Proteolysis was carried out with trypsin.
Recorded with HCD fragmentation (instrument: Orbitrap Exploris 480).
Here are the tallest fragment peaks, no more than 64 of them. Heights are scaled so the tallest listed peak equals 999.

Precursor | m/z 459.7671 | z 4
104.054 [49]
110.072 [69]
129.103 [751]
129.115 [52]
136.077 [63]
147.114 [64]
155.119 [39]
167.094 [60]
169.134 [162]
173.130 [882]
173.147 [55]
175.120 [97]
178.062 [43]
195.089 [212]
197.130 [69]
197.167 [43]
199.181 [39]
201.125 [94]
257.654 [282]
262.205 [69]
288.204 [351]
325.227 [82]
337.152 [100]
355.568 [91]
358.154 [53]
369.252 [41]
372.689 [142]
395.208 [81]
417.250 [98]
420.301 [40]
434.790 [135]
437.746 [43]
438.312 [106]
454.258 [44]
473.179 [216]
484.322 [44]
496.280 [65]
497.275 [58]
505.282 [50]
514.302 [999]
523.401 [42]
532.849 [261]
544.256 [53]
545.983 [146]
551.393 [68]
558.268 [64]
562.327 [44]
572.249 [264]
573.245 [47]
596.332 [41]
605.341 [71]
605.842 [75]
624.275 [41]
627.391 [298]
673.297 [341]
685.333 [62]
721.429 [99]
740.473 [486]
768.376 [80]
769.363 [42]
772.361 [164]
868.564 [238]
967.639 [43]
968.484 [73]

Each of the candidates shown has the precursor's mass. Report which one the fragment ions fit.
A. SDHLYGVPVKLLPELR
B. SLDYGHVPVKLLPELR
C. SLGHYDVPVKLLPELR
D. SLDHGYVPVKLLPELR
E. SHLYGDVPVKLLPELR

C: SLGHYDVPVKLLPELR.

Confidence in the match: 99%
Explained peaks: 514.302 is y4, 173.130 is a2, 740.473 is y6, 288.204 is y2, 673.297 is b6, 627.391 is y5, 257.654 is y4^2+, 532.849 is y9^2+, 868.564 is y7, 473.179 is internal GHYD, 195.089 is internal GH, 772.361 is b7, 169.134 is internal VP-28, 545.983 is y14^3+, 434.790 is y7^2+, 438.312 is internal PVKL, 337.152 is b6^2+, 721.429 is y12^2+, 417.250 is y3, 175.120 is y1, 201.125 is b2, 355.568 is y9^3+, 325.227 is internal PVK, 395.208 is b4, 605.842 is b11^2+ 13C, 968.484 is b9, 605.341 is b11^2+, 110.072 is imm. H, 197.130 is internal VP, 551.393 is internal PVKLL, 558.268 is b5, 136.077 is imm. Y, 167.094 is internal GH-28, 497.275 is y4-17, 358.154 is internal GHY, 129.115 is imm. R, 484.322 is y8^2+, 967.639 is y8, 596.332 is b11-18^2+